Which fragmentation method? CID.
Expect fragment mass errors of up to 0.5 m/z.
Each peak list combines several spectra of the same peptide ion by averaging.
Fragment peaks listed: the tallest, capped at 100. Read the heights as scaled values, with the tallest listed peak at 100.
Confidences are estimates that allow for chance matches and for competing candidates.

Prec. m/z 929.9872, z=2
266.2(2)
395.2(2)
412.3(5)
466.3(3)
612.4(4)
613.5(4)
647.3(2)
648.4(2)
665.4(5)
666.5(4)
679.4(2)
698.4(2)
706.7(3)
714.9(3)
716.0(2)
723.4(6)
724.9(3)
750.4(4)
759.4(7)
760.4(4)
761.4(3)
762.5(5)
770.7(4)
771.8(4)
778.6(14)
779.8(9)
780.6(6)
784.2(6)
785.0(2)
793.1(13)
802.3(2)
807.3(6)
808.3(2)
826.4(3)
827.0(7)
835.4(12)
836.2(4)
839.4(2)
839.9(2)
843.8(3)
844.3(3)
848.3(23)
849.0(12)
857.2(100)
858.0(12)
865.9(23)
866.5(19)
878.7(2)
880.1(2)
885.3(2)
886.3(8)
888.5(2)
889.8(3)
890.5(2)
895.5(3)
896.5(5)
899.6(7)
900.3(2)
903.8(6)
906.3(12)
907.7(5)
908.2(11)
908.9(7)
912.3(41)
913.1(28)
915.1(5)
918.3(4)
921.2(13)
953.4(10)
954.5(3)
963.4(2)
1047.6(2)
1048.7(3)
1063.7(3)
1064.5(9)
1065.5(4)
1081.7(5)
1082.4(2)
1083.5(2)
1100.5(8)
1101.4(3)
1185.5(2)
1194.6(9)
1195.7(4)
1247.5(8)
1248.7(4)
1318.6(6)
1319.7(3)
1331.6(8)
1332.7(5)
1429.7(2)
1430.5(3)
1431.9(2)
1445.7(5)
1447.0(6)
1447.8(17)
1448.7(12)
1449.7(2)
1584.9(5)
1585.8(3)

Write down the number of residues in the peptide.
Residue count: 16.

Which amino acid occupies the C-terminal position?
Lysine [K].

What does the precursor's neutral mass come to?
The value is 1857.960 Da, the product of (m/z − 1.00728) and 2.

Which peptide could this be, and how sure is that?
TAQINHLQGHFAEHKK [0.99]

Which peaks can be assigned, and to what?
* 412.3 = y3
* 612.4 = y5
* 759.4 = y6
* 896.5 = y7
* 953.4 = y8
* 1194.6 = y10
* 1331.6 = y11
* 1445.7 = y12
* 723.4 = y12++
* 665.4 = b6
* 906.3 = b8
* 963.4 = b9
* 1100.5 = b10
* 1247.5 = b11
* 1318.6 = b12
* 1447.8 = b13
* 793.1 = b14++
* 857.2 = b15++
* 395.2 = y3-NH3
* 1064.5 = y9-NH3
* 647.3 = b6-H2O
* 1082.4 = b10-H2O
* 1083.5 = b10-NH3
* 1429.7 = b13-H2O
* 750.4 = a7
* 835.4 = y14-H2O++ or y14-NH3++
* 921.2 = precursor-H2O++
* 954.5 = y8 isotope
* 1065.5 = y9-NH3 isotope
* 1101.4 = b10 isotope
* 1195.7 = y10 isotope
* 1248.7 = b11 isotope
* 1319.7 = b12 isotope
* 1332.7 = y11 isotope
* 1448.7 = b13 isotope

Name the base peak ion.
The peak at m/z 857.2 comes from b15++, that is, the first 15 residues (TAQINHLQGHFAEHK), charge 2+.